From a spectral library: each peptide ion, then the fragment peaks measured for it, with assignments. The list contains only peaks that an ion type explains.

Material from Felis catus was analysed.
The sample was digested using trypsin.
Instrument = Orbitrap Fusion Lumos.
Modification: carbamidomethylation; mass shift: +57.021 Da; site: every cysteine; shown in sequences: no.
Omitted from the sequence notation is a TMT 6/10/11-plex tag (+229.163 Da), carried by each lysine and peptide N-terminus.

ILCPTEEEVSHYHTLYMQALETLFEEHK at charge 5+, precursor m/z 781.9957
102.0547 102 imm(E)
110.0710 257 imm(H)
120.0805 104 imm(F)
133.0427 154 imm(C(cam))
136.0754 140 imm(Y)
230.1698 336 whole tag
257.1705 115 y2²⁺
331.1431 111 internal-MQA
343.2538 232 b1
376.2755 799 y1
456.3380 584 b2
459.7466 195 y5²⁺
513.3345 543 y2
566.8131 215 y7²⁺
588.3739 173 a3
616.3690 999 b3
622.3277 96 y8-H2O²⁺
631.3345 137 y8²⁺
642.3762 350 y3
642.6468 198 b14³⁺
687.8753 168 y9²⁺
723.3945 242 y10²⁺
771.4191 394 y4
778.9122 104 y11-NH3²⁺
796.4525 181 b5-H2O
814.4692 166 b5
844.4129 177 b12²⁺
912.9449 141 b13²⁺
918.4871 617 y5
943.5089 191 b6
954.4648 125 b14-H2O²⁺
954.9633 177 b14-H2O²⁺ 13C
1031.5717 178 y6
1072.5560 128 b7
1101.5464 149 b16²⁺
1132.6149 190 y7
1201.5906 102 b8
1261.6581 134 y8
Conf.: 0.99